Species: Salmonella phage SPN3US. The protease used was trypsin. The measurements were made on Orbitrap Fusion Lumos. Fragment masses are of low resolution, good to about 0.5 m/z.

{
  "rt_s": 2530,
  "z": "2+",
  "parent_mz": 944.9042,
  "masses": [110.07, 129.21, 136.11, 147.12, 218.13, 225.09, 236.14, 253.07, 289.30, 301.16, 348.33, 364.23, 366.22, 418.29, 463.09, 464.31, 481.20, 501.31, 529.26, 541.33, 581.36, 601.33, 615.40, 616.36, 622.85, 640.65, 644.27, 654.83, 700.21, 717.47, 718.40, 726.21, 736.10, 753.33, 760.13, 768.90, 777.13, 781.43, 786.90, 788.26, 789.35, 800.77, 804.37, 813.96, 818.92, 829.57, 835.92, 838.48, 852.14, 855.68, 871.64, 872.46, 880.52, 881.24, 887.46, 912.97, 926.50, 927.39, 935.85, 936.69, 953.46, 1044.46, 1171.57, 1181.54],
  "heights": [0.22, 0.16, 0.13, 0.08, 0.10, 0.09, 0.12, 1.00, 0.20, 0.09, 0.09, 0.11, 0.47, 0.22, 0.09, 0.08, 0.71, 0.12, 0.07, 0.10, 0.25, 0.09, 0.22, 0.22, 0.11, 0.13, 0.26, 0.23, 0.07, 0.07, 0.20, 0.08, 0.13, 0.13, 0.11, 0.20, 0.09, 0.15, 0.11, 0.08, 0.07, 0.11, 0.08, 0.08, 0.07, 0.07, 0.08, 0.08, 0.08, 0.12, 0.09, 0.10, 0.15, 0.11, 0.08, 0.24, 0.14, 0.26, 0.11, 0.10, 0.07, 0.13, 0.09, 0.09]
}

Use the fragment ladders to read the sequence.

The precursor's neutral mass is 1887.794 Da, given m/z 944.9042 and charge 2+.

y series | from C-terminus | start H2O + H+ (19.018):
y1 147.12: +128.10 = K/Q
y2 218.13: +71.01 = A
y3 289.30: +71.17 = A
y4 418.29: +128.99 = E
y5 581.36: +163.07 = Y
y6 718.40: +137.04 = H
From the end of the y ladder to the whole peptide (MH+): 1170.40 = an open gap

b series, read from the N-terminus, starting from a proton (1.007):
b2 253.07: +252.06 = a mass that would fit D + H
b3 366.22: +113.15 = L/I
b4 481.20: +114.98 = D
b5 644.27: +163.07 = Y
b6 781.43: +137.16 = H
b7 838.48: +57.05 = G
b8 953.46: +114.98 = D
b10 1171.57: +218.11 = a mass that would fit A + F, or A + M(+15.99), or M + S

The steps fix {252.06}LDYHGD{218.11}HYEAA(K/Q), where a mass stands for residues that they leave open. Any L could be I.

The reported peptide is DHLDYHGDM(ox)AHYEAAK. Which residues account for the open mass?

- DH: calculated 252.086, observed 252.06
- M(ox)A: calculated 218.073, observed 218.11
Total: 1887.785 Da calculated, 1887.794 Da from the precursor.

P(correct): 99%
Explained peaks: [(110.07, "H immonium"), (129.21, "y1-18"), (136.11, "Y immonium"), (147.12, "y1"), (218.13, "y2"), (225.09, "a2"), (253.07, "b2"), (289.30, "y3"), (366.22, "b3"), (418.29, "y4"), (481.20, "b4"), (581.36, "y5"), (616.36, "a5"), (644.27, "b5"), (654.83, "b11^2"), (718.40, "y6"), (753.33, "a6"), (781.43, "b6"), (818.92, "y14^2"), (838.48, "b7"), (887.46, "y15^2"), (935.85, "parent-18^2"), (953.46, "b8"), (1171.57, "b10")]